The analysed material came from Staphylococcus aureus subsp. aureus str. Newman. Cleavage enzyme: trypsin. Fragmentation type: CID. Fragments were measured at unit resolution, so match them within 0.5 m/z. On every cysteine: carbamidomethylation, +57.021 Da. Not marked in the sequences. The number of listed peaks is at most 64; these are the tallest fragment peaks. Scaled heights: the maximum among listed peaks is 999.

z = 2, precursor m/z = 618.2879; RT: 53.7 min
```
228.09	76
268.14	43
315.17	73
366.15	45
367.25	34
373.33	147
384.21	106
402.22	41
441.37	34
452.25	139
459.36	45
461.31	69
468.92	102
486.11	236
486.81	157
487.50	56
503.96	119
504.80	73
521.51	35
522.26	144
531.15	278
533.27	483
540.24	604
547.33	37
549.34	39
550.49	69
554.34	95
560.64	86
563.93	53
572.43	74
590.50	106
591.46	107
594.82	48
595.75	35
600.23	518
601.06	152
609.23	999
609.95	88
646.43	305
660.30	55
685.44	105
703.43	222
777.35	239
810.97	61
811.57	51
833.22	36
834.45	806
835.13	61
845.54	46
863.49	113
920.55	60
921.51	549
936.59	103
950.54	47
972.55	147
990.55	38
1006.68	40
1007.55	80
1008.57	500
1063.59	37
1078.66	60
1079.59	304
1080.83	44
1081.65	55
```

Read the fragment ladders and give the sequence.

Converting the precursor at m/z 618.2879 (2+) to neutral mass gives 1234.561 Da.

The y series is read from the C-terminus and starts from water plus a proton (19.018):
y? 373.33: +354.31 = unidentified residues
y? 533.27: +159.94 = C(+57.02)
y? 646.43: +113.16 = L/I
y? 777.35: +130.92 = M
y? 834.45: +57.10 = G
y? 921.51: +87.06 = S
y? 1008.57: +87.06 = S
y? 1079.59: +71.02 = A
What remains between the final y ion and the whole peptide (MH+)? 155.98 = possibly R, or G + V

b series, read from the N-terminus, beginning at a proton (1.007):
b? 228.09: +227.08 = possibly A + R, or K/Q + V, or L/I + N
b? 315.17: +87.08 = S
b? 402.22: +87.05 = S
b? 459.36: +57.14 = G
b? 703.43: +244.07 = possibly D + E, or F + P, or L/I + M, or M(+15.99) + P
b? 863.49: +160.06 = C(+57.02)
b? 950.54: +87.05 = S
b? 1081.65: +131.11 = M
Spacing between the final b ion and MH+ minus water: 135.91 = unidentified residues

From these steps alone: [gap 155.98]ASSGMLCSM[gap 135.91]. Each L may be isoleucine.

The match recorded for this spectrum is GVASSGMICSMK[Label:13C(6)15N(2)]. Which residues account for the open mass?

The gap of 155.98 is GV, calculated 156.090.
The gap of 135.91 is K[Label:13C(6)15N(2)], calculated 136.109.
The peptide's calculated mass is 1234.560 Da.

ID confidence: 0.99
Peak assignments: 373.33 is y3, 533.27 is y4, 646.43 is y5, 777.35 is y6, 834.45 is y7, 921.51 is y8, 461.31 is y8++, 1008.57 is y9, 1079.59 is y10, 540.24 is y10++, 228.09 is b3, 315.17 is b4, 402.22 is b5, 459.36 is b6, 703.43 is b8, 863.49 is b9, 950.54 is b10, 1081.65 is b11, 990.55 is y9-H2O, 384.21 is b5-H2O, 441.37 is b6-H2O, 572.43 is b7-H2O, 685.44 is b8-H2O, 845.54 is b9-H2O, 1063.59 is b11-H2O, 609.23 is precursor-H2O++